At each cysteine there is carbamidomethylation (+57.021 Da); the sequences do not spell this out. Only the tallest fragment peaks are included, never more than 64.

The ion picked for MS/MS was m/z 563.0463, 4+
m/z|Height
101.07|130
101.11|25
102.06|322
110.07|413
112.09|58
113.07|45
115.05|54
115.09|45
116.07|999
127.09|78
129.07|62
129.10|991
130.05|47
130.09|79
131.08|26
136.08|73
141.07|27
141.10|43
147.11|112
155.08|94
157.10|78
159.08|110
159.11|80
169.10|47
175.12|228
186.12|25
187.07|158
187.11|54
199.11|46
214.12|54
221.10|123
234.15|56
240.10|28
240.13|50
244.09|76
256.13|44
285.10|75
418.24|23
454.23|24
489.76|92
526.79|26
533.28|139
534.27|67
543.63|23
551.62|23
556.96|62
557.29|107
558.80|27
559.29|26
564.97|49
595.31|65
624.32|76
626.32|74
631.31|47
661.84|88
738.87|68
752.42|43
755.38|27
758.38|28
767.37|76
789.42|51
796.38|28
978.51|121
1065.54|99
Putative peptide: KKLGAGEGGEASVSPEKTSTTSK (prob. 90%)
Calculated mass: 2248.1547 Da
Error: +0.6 ppm
Taxon: Homo sapiens
Precursor neutral mass: 2248.156 Da
Fragment annotation: 129.10 (b2^2) | 102.06 (E immonium) | 533.28 (y10^2) | 978.51 (y9) | 147.11 (y1) | 1065.54 (y10) | 489.76 (y9^2) | 661.84 (y13^2) | 130.09 (y1-17) | 244.09 (int(GEG)) | 624.32 (y6) | 626.32 (y12^2) | 534.27 (b12-18^2) | 234.15 (y2) | 752.42 (y7) | 101.11 (a1)

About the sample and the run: Derived from Homo sapiens. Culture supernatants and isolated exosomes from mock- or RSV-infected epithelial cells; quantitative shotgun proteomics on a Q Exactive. Enzyme used for proteolysis: trypsin. For these spectra the fragmentation method was HCD.